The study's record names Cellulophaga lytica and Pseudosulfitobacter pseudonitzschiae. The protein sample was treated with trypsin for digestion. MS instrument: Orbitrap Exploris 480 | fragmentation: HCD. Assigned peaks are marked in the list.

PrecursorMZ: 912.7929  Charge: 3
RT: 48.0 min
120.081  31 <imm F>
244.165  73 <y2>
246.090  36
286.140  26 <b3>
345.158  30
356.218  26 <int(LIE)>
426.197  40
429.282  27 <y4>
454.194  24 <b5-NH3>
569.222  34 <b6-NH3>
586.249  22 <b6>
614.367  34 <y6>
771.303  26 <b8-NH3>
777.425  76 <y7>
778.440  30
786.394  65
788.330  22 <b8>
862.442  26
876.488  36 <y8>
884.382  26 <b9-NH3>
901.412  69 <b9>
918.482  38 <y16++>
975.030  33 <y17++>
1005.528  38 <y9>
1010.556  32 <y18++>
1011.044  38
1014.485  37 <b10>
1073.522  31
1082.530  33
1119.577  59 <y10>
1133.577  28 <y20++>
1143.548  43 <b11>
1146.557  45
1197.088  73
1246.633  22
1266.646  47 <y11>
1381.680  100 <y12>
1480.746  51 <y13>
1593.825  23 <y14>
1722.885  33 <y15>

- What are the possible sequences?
  LGDNADMALIELVDFNEVYNAGKPK
Confidence in the match: 99%

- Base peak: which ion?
  That's y12 at m/z 1381.680, in other words the last 12 residues (DFNEVYNAGKPK), charge 1+.